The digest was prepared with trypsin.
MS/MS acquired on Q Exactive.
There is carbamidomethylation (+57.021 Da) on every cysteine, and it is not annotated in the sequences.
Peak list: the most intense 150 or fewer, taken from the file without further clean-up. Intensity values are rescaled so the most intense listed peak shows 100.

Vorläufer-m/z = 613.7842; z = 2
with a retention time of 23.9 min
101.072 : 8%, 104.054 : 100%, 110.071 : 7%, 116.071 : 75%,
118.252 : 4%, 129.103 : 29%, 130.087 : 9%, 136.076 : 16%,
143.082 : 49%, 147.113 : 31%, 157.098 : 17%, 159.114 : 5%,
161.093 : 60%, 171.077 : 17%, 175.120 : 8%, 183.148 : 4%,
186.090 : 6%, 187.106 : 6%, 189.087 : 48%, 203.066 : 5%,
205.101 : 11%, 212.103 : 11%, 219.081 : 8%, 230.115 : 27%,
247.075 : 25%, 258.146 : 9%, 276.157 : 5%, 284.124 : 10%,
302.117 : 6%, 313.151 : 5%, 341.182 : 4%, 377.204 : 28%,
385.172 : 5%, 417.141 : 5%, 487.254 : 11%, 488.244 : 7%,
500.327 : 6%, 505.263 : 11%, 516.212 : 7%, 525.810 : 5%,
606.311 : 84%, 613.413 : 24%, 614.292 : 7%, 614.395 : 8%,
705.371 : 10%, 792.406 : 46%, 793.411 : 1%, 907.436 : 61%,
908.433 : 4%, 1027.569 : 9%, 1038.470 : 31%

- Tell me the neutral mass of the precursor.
  By the relation M = (m/z − 1.00728) × 2, M is 1225.554 Da.

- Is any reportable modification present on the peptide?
  No, none to report.

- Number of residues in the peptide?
  The peptide has 11 residues.

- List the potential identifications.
  STMDSVTQTEK
Estimated confidence: near certain, 99%

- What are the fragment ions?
  147.11 → y1 +K
276.16 → y2 +E
377.20 → y3 +T
505.26 → y4 +Q
606.31 → y5 +T
705.37 → y6 +V
792.41 → y7 +S
907.44 → y8 +D
1038.47 → y9 +M
189.09 → b2 +ST
129.10 → y1-H2O
130.09 → y1-NH3
258.15 → y2-H2O
487.25 → y4-H2O
488.24 → y4-NH3
171.08 → b2-H2O
302.12 → b3-H2O
417.14 → b4-H2O
161.09 → a2
159.11 → internal SV-CO
187.11 → internal SV
203.07 → internal DS
212.10 → internal TQ-H2O
219.08 → internal MD-CO
230.12 → internal TQ
247.08 → internal MD
101.07 → immonium Q
104.05 → immonium M
793.41 → y7 13C
908.43 → y8 13C

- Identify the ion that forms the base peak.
  That's immonium M at m/z 104.054, in other words the immonium ion of methionine.

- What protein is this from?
  Transposase IS4-like domain-containing protein (HMPREF9195_00039, A0AA87TFX9, Treponema medium), residues 234 to 244.

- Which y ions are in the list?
  y1, y2, y3, y4, y5, y6, y7, y8 and y9.

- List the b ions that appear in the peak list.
  b2.